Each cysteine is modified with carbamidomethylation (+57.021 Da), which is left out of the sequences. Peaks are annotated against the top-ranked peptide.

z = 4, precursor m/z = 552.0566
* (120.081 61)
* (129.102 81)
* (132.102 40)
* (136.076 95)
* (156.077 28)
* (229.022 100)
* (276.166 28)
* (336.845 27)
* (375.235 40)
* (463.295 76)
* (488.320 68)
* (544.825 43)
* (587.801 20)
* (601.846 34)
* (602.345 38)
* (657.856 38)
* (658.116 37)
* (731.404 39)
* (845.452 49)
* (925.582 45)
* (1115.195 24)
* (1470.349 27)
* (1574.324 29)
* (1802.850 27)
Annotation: y2 +RT (276.17), y3 +V (375.24), y4 +L (488.32), y6 +NE (731.40), y7 +N (845.45), b8 (925.58), b8++ (463.30), b9++ +Y (544.83), b10++ +N (601.85), immonium Y (136.08), b10++ isotope (602.35)
Assignment: KTRIIDVVYNASNNELVRT (0.90)
Calculated mass: 2204.1913 Da
Backbone bonds with an ion: 8 of 18
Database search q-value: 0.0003
Source protein: Small ribosomal subunit protein eS8 (RPS8, P62241)
Position in protein: 75-93
Taxon: Homo sapiens
Neutral mass: 2204.197 Da
Order not fixed by the main ion series: K1-V8, A11-S12, N14-E15, R18-T19

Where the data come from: The sample was obtained from Homo sapiens. Sample conditions: material: frontal cortex; clinical group: Alzheimer's disease. The protease here was Lys-N. Acquisition details: instrument Orbitrap Eclipse, fragmentation HCD.